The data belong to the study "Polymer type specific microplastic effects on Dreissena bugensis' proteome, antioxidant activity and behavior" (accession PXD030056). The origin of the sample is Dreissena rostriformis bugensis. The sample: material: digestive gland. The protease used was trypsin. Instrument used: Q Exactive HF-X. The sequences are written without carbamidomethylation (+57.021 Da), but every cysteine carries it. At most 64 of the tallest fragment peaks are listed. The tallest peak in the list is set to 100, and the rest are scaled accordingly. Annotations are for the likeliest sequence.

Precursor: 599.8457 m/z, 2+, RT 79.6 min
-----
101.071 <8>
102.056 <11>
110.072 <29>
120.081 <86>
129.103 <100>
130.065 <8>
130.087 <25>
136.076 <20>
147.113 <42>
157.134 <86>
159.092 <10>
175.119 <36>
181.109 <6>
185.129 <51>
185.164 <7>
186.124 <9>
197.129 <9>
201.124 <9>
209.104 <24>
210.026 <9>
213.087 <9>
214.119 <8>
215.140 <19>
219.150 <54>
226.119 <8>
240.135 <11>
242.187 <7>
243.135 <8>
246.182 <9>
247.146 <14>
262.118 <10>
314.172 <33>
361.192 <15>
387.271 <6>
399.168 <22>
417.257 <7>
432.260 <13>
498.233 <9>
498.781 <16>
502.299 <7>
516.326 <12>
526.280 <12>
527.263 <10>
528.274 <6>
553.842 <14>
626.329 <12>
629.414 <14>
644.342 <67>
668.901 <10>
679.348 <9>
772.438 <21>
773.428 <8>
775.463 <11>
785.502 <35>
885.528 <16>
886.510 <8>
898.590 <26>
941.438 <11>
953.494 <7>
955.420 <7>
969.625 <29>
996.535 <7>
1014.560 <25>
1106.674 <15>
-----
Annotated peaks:
y1+ 147.113
y2+ 246.182
y3+ 432.260
y5+ 644.342
y6+ 772.438
y7+ 885.528
y8+ 1014.560
b2+ 185.129
b3+ 314.172
y1-H2O+ 129.103
y1-NH3+ 130.087
y5-H2O+ 626.329
y8-H2O++ 498.781
a2+ 157.134
internal-PDW 399.168
internal-PDWV 498.233
internal-KPDW 527.263
imm. E 102.056
imm. W 159.092
Sequence: AIELKPDWVK (firm)
Mods: none
Monoisotopic mass: 1197.6758 Da
Error: +0.9 ppm
Bond coverage: 7 of 9
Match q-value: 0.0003
Likely interfering peptide: VFNVTQHALGVIVNKR [z=3] - y1+ 175.119, b2+ 247.146, y3+ 417.257, y4+ 516.326, y5+ 629.414, y7+ 785.502, y8+ 898.590, y9+ 969.625